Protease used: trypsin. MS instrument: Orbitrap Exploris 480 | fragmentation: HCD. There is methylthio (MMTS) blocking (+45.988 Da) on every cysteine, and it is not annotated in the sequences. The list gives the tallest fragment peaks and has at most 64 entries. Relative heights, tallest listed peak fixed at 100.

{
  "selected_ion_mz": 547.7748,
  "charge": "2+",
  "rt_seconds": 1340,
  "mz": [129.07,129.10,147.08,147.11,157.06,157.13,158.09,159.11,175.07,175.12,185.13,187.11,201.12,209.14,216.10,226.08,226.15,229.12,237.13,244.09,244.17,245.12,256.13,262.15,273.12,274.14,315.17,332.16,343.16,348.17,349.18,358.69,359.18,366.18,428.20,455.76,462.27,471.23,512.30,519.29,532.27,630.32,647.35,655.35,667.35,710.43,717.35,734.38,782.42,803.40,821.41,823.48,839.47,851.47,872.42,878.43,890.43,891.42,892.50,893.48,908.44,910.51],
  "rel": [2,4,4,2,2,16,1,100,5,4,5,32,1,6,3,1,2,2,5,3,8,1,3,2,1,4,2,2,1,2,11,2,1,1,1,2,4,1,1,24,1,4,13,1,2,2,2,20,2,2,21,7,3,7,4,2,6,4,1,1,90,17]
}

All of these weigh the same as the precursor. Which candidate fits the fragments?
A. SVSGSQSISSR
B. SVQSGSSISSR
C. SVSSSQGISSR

Candidate C. b and y ions matched: 8 for A, 7 for B and 11 for C.

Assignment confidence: 99%
Annotation:
ion	m/z
int(SS-CO)	147.08
int(SS-H2O)	157.06
y1-NH3	158.09
a2	159.11
int(SS)	175.07
y1	175.12
b2	187.11
int(IS)	201.12
int(SQ)	216.10
y2-NH3	245.12
b3-H2O	256.13
y2	262.15
int(SQG)	273.12
b3	274.14
y6-H2O++	315.17
y3-NH3	332.16
b4-H2O	343.16
y3	349.18
y7-H2O++	358.69
y7-NH3++	359.18
y4	462.27
y5	519.29
y6-NH3	630.32
y6	647.35
y7-NH3	717.35
y7	734.38
y8-H2O	803.40
y8	821.41
y9-H2O	890.43
y9-NH3	891.42
y9	908.44
Probable second peptide in the scan: AIAENRPVPK (2+, m/z 547.82): y1 147.11, b2 185.13, y2 244.17, b6 655.35, y6 710.43, y7 839.47, b8 851.47, y8 910.51